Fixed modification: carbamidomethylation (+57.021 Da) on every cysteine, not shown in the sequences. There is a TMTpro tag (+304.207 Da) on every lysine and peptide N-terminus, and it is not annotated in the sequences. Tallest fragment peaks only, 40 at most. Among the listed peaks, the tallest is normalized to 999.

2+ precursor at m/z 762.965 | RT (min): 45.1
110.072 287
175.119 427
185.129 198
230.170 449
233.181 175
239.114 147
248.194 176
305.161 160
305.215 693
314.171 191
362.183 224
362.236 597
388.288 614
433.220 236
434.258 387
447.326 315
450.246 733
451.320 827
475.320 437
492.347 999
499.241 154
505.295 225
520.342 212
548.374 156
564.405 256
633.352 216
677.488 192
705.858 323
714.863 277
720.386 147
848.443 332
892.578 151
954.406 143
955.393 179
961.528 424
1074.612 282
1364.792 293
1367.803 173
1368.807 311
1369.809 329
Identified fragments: 305.215 -> whole tag, 434.258 -> b1, 451.320 -> y1, 505.295 -> b2, 564.405 -> y2, 633.352 -> b3, 677.488 -> y3, 720.386 -> b4, 848.443 -> b5, 892.578 -> y5, 961.528 -> b6, 1074.612 -> b7
Top hit: EAQSQLIK (prob. 0.99)
PTMs: only the fixed ones
Chemical formula: C55[13C]14H119N13[15N]4O20
Matched intensity: 32%
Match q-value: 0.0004
Protein match: DnaJ homolog subfamily C member 3 (DNAJC3, Q13217)
Protein positions: 143-150
Residues whose order the peaks leave open: none

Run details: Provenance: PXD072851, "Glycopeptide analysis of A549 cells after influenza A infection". The sample: organism: Homo sapiens; influenza A virus; strain: A549; material: cells; fraction: F13. Digestion enzyme: trypsin. Fragmentation method: HCD.